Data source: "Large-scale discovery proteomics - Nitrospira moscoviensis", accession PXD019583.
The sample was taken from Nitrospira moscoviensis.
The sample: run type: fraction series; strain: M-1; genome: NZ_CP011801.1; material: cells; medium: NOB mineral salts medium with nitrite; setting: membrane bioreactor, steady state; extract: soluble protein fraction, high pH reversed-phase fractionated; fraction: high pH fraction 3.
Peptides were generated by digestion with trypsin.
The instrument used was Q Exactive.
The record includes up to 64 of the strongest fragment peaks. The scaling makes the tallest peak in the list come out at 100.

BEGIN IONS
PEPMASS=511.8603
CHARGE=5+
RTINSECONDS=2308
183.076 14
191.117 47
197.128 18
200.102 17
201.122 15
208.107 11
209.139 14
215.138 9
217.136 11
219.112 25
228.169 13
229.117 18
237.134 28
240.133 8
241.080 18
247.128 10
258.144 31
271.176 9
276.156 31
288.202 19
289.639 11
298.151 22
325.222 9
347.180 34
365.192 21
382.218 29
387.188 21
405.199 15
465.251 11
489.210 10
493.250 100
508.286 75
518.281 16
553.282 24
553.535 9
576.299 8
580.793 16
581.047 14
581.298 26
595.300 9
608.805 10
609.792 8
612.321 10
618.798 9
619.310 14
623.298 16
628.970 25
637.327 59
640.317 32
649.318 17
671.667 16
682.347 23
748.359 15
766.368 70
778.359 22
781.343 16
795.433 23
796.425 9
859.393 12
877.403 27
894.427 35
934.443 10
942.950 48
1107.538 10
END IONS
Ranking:
  FAQPVKPGEDRPEPTKEMIEEK 90%
Formula: C112H179N29O37S
Monoisotopic mass: 2554.2737 Da
Precursor mass error: -3.4 ppm
Backbone bonds with an ion: 9 of 21
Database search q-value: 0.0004
Source protein: Uncharacterized protein (NITMOv2_4067, A0A0K2GHQ1)
Location: 33-54
Neutral mass: 2554.265 Da
Assignments: {"191.117": "a2", "219.112": "b2", "258.144": "y2-H2O", "276.156": "y2", "325.222": "int(PVK)", "387.188": "y3-H2O", "405.199": "y3", "518.281": "y4", "628.970": "y16+++", "649.318": "y5", "671.667": "y17+++", "766.368": "b14-NH3++", "778.359": "y6", "894.427": "y15++", "934.443": "y16-NH3++", "942.950": "y16++"}
Another precursor seems to contribute: HVQQFQEEGYLR, 3+, precursor 511.92. Ions: b2 237.134, y2 288.202, b3 365.192, b4 493.250, y4 508.286, y5 637.327, b5 640.317